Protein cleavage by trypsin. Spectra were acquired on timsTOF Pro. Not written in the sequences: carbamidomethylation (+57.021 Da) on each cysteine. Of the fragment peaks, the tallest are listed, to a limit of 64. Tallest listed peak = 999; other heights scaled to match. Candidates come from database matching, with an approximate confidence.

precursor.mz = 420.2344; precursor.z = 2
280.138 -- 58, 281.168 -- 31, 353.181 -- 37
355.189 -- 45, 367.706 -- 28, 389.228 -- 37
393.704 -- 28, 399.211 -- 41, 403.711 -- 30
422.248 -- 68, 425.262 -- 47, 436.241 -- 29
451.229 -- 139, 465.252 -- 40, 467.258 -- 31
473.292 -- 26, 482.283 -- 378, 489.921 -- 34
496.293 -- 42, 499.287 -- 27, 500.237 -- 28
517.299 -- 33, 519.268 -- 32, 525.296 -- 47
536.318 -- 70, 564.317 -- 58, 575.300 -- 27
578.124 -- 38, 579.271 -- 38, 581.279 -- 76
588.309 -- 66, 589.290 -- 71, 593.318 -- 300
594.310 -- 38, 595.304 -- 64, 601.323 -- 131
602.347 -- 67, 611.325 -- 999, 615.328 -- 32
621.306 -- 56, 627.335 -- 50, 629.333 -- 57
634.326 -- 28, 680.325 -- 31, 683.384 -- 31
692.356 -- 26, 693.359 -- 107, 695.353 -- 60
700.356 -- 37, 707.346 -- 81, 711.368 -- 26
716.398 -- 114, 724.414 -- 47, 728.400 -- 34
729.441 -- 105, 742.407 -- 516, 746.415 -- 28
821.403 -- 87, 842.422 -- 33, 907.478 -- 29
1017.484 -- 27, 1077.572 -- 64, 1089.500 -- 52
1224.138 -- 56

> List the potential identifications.
* PPQQIEK (good)

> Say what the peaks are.
451.229 [b4] | 499.287 [y4-H2O] | 517.299 [y4] | 536.318 [a5] | 564.317 [b5] | 627.335 [y5-H2O] | 693.359 [b6] | 742.407 [y6]

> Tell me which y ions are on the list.
y4 and y6.